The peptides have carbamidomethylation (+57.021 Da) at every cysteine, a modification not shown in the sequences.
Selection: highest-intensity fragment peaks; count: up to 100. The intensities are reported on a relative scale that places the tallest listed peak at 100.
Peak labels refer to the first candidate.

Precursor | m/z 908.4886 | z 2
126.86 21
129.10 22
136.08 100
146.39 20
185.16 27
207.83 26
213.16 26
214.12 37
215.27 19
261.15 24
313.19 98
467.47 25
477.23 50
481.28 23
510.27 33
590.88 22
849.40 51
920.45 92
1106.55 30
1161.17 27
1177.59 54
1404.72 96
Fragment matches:
129.10,y1-H2O
214.12,b3
313.19,b4
477.23,y5
510.27,y11++
849.40,y9
920.45,y10
1106.55,y12
1177.59,y13
1404.72,y15
Putative peptide: GGVVVNLASVAGLMAGEGSK - probable
Mods: none
Explained intensity: 61%
Cleavages seen: 9 of 19
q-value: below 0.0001
Source protein: 15-hydroxyprostaglandin dehydrogenase [NAD(+)] (TRIADDRAFT_37607, B3RVY5)
Position in protein: 132-151
Order not shown by the fragments: G1-V3, N6-L7, G12-A15, G16-K20

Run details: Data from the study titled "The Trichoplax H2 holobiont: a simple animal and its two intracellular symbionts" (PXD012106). Species of origin: Trichoplax sp. H2. Sample conditions: material: whole animals. The protease here was trypsin. Spectra were recorded on Q Exactive using HCD fragmentation.